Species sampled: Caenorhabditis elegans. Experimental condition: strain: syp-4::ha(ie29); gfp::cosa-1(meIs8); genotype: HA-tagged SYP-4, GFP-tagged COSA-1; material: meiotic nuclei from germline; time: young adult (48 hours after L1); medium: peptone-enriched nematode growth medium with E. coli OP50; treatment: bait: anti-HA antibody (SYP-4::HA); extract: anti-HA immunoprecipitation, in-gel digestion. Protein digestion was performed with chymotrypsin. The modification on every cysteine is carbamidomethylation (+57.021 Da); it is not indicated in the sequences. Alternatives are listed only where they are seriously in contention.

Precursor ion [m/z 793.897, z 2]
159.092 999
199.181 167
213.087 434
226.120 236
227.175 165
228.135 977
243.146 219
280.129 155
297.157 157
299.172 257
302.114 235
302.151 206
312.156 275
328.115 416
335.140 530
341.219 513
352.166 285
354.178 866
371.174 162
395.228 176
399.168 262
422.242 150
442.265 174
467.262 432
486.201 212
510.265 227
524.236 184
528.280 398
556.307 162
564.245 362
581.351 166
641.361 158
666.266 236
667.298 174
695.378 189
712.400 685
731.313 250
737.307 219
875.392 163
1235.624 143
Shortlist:
1. GVNKELAPVDPDWF (0.90)
Modifications: none; Molecular formula: C74H107N17O22; Calculated mass: 1585.7777 Da; Backbone bonds with an ion: 5 of 13; Protein: Small ribosomal subunit protein eS19 (rps-19, O18650); Protein positions: 41-54; Species: Caenorhabditis elegans; Precursor neutral mass: 1585.779 Da
Marked peaks: {"immonium W": 159.092, "b7": 712.400, "int(DPD)": 328.115, "b5": 528.280, "y4": 564.245, "y2": 352.166, "int(PVD)": 312.156, "int(PDW)": 399.168, "b5-18": 510.265, "a3": 243.146, "b7-17": 695.378, "int(PVDPD)": 524.236, "int(KELA)": 442.265, "y7": 875.392, "b6": 641.361, "b12": 1235.624}